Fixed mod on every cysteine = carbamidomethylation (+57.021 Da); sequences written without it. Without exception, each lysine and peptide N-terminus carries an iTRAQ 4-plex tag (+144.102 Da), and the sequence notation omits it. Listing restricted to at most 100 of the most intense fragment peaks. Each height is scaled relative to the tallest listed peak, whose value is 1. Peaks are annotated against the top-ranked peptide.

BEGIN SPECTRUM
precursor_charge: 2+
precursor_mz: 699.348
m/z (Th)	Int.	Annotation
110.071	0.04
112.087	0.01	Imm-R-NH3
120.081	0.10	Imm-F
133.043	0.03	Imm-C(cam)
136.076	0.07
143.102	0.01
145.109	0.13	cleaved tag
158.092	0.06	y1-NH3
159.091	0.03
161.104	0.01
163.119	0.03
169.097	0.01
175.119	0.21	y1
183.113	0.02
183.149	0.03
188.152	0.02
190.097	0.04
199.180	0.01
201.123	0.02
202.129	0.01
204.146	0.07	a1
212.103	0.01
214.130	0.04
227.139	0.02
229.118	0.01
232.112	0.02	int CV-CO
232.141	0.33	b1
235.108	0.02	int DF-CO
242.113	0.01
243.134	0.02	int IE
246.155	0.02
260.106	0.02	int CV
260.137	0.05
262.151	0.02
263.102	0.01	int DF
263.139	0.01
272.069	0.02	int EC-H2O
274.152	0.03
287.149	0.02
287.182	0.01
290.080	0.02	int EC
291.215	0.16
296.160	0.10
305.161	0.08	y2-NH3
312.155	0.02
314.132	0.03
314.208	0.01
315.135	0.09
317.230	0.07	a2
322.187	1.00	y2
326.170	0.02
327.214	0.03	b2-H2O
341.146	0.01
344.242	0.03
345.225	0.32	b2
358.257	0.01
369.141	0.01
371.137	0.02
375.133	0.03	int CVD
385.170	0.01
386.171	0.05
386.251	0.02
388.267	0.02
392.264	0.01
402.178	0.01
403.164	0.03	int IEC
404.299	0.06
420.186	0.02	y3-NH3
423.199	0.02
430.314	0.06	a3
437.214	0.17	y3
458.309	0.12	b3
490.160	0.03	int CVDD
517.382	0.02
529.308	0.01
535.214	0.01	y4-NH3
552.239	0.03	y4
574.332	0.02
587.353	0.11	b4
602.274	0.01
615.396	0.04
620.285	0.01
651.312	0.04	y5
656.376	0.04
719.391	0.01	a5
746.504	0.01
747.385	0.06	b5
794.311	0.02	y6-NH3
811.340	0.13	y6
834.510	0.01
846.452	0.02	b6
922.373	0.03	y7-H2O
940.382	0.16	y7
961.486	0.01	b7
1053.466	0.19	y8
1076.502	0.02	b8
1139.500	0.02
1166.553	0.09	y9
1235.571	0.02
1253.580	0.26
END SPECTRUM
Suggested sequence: SIIECVDDFR (confidence 99%)
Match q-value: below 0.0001

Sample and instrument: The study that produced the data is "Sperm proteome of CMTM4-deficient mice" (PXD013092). The sample is from Mus musculus. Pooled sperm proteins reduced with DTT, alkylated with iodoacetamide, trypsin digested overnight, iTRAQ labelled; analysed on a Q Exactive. Sample conditions: material: sperm; itraq mix: Cmtm4 knockout and wild type. The digest was prepared with trypsin. MS instrument: Q Exactive.